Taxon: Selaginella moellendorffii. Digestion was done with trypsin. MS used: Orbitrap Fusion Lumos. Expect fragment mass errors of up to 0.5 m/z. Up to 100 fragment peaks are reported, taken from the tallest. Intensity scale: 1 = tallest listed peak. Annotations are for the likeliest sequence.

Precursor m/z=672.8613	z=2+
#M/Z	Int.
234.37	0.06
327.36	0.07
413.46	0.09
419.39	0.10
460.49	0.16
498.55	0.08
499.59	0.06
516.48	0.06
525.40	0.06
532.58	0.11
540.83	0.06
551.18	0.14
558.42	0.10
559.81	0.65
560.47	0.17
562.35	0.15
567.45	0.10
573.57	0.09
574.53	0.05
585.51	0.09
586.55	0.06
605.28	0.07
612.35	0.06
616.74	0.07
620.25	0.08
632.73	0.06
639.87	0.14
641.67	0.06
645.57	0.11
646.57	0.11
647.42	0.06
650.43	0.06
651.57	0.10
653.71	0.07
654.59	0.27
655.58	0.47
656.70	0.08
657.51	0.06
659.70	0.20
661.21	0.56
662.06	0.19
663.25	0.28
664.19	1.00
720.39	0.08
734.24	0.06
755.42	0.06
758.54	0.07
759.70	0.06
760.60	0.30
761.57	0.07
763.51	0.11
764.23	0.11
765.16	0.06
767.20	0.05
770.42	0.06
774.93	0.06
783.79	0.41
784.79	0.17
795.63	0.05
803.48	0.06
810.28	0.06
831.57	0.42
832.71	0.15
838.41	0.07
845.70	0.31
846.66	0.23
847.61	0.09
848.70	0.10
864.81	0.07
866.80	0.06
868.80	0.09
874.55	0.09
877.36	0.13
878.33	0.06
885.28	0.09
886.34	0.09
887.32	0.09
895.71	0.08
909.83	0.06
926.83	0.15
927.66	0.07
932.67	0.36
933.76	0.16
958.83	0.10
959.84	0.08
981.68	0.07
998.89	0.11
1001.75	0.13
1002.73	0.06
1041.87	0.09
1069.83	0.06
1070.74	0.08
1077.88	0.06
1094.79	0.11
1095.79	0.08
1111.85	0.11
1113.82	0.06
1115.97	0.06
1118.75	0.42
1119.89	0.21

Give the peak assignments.
234.37	y2
460.49	y4
573.57	y5
783.79	y7
1001.75	y8
562.35	b4
1111.85	b9
327.36	b3-NH3
755.42	b6-NH3
981.68	b8-NH3
1094.79	b9-NH3
664.19	precursor-H2O²⁺
784.79	y7 iso1
1002.73	y8 iso1
1095.79	b9-NH3 iso1

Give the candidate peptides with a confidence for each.
DNNW[+31.9898]PLLLISK
Certainty: probable
Lower-ranked matches: none found

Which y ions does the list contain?
y2, y4, y5, y7 and y8.

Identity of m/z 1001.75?
Ion y8 is the peak at m/z 1001.75: the last 8 residues (WPLLLISK), charge 1+.

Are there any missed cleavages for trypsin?
No site was missed.